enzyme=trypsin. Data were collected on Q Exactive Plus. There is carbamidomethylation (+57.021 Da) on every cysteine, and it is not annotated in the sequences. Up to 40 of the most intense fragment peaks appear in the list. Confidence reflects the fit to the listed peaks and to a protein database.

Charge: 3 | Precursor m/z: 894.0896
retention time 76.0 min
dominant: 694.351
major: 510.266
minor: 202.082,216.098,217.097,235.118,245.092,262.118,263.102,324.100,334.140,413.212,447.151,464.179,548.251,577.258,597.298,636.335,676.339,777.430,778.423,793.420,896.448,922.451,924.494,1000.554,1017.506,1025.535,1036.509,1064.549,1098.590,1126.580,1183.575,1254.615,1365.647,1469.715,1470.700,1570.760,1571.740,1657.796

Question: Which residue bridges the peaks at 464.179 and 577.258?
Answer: The step is 113.079; leucine or isoleucine (L/I) has residue mass 113.084 and matches it.

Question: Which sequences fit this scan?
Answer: FNSDLIDFASTSQAFNEVPSPHEK - 0.99

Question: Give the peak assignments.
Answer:
413.212: y3
510.266: y4
597.298: y5
694.351: y6
793.420: y7
922.451: y8
1036.509: y9
1183.575: y10
1254.615: y11
1469.715: y13
1570.760: y14
1657.796: y15
262.118: b2
464.179: b4
577.258: b5
676.339: y6-18
1365.647: y12-17
245.092: b2-17
447.151: b4-17
202.082: internal NS
216.098: internal SQ
235.118: internal PH
263.102: internal DF
334.140: internal DFA

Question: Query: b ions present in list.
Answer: b2, b4 and b5.

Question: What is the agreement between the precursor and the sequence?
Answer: +0.6 ppm, based on a calculated m/z of 894.0890.

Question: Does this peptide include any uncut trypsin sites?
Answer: None present.

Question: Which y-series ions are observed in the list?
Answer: y3, y4, y5, y6, y7, y8, y9, y10, y11, y13, y14 and y15.